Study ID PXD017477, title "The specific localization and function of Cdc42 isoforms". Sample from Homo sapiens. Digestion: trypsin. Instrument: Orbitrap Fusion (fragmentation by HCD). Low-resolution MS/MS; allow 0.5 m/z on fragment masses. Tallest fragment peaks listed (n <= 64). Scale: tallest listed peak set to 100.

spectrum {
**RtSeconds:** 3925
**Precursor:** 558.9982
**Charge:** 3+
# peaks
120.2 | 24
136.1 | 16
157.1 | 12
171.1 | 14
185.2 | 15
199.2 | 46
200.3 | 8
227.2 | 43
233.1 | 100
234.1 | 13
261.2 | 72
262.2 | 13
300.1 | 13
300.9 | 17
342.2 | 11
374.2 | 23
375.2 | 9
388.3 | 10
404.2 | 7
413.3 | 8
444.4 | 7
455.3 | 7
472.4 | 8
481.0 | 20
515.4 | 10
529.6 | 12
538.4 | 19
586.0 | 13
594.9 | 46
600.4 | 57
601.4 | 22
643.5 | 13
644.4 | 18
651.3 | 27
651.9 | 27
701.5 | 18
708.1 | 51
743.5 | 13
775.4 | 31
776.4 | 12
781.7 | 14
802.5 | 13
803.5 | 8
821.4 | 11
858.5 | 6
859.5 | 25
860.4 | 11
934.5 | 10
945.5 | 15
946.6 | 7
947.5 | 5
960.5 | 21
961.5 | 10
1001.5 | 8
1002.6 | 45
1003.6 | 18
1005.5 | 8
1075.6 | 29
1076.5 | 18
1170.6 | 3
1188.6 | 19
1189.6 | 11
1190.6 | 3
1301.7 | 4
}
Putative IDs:
#1 LFILLDTGTTPVTRK 99%
Chemical formula: C77H131N19O22 | Monoisotopic mass: 1673.9716 Da | Matched intensity: 54% | From protein: TATA-binding protein-associated factor 172 (BTAF1, O14981) | Residues: 9-23 | Order not fixed by the main ion series: L5-D6, T10-V12, T13-K15
Matched peaks: 120.2 immonium F, 233.1 a2, 261.2 b2, 300.9 y5++ or b5++, 374.2 b3, 404.2 y3, 481.0 y9++, 538.4 y10++ or b10++, 586.0 y11-H2O++, 594.9 y11++, 600.4 y5 or b5, 651.3 y12++, 701.5 y6, 708.1 y13++, 781.7 y14++, 802.5 y7, 803.5 y7 isotope, 859.5 y8, 860.4 y8 isotope, 960.5 y9, 961.5 y9 isotope, 1075.6 y10 or b10, 1170.6 y11-H2O, 1188.6 y11, 1189.6 y11 isotope, 1301.7 y12